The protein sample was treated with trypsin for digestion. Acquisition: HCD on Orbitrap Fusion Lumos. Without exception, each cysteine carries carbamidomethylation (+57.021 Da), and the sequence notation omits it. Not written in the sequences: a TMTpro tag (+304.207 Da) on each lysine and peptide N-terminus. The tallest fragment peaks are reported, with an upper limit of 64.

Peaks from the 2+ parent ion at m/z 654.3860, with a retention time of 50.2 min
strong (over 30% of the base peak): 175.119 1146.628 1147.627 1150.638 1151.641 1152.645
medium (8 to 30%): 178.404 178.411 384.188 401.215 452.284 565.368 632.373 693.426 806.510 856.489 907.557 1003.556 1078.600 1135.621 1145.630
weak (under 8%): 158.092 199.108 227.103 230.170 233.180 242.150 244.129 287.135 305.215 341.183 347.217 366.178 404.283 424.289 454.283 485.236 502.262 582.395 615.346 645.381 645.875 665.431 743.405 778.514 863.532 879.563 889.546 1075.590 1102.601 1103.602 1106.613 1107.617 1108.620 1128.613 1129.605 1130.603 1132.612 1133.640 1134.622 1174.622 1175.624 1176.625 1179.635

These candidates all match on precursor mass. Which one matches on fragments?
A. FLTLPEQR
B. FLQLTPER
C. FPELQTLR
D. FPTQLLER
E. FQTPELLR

FLQLTPER (B). A count of matched b and y ions gives 6 for A, 11 for B, 4 for C, 4 for D and 4 for E.

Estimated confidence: 99%
Peak assignments: 158.092 is y1-NH3, 175.119 is y1, 287.135 is y2-NH3, 305.215 is tag ion, 384.188 is y3-NH3, 401.215 is y3, 424.289 is a1, 452.284 is b1, 485.236 is y4-NH3, 502.262 is y4, 565.368 is b2, 615.346 is y5, 645.381 is parent-H2O^2, 645.875 is parent-NH3^2, 665.431 is a3, 693.426 is b3, 743.405 is y6, 778.514 is a4, 806.510 is b4, 856.489 is y7, 879.563 is a5, 889.546 is b5-H2O, 907.557 is b5